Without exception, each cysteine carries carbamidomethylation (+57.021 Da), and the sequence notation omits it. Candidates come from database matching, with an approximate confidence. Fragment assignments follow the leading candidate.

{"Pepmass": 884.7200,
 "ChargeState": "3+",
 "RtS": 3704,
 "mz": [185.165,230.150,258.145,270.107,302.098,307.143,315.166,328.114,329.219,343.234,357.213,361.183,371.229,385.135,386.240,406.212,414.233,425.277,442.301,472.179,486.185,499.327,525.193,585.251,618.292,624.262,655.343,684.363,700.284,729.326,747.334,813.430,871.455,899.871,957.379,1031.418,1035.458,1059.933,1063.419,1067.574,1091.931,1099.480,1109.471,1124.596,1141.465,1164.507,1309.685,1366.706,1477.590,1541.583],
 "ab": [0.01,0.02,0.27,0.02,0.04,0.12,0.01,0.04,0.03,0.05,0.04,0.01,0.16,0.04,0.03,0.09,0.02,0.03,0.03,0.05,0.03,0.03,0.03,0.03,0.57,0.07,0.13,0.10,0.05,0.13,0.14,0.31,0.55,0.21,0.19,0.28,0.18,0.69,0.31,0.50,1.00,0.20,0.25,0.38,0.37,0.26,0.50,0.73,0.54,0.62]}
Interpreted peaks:
y_2+ 307.143
y_3+ 406.212
y_5+ 618.292
y_6+ 747.334
y_8+ 1035.458
y_9+ 1164.507
y_12+ 1541.583
y_15++ 899.871
y_16++ 957.379
y_18++ 1063.419
y_19++ 1091.931
y_20++ 1141.465
b_3+ 258.145
b_4+ 371.229
y_6-H2O+ 729.326
y_12-CH4SO+ 1477.590
y_18-CH4SO++ 1031.418
y_19-CH4SO++ 1059.933
y_20-CH4SO++ 1109.471
a_3+ 230.150
a_4+ 343.234
internal GPD 270.107
internal PDD 328.114
internal GPDD 385.135
internal PDDSA 486.185
internal PDDSAV 585.251
Proposed sequence: SGIIVGPDDSAVDM[Oxidation]DECKEPDVCK, probability 99%
Modified residues: oxidation on M14
Molecular formula: C107H174N28O44S3
Theoretical neutral mass: 2651.1401 Da
Mass error: -0.7 ppm
Share of listed intensity explained: 63%
Backbone bonds with an ion: 13 of 23
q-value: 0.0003
Taxon: Homo sapiens
Precursor neutral mass: 2651.138 Da
Order not shown by the fragments: S1-I3, P7-D8, S10-V12, D13-D15, C17-K18, P20-D21, C23-K24

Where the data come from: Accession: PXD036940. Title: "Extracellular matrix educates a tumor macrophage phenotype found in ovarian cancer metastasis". The biological material was derived from Homo sapiens. Decellularized tissue sections; ECM enriched, solubilized in 8 M urea, reduced, alkylated, Lys-C and trypsin digested; label-free nanoUPLC-MS/MS (Orbitrap), Mascot search. Recorded for this sample: clinical group: ovarian cancer metastasis; extract: ECM enrichment, urea solubilization, trypsin digest. The protease used was trypsin. The peptides were measured on Q Exactive.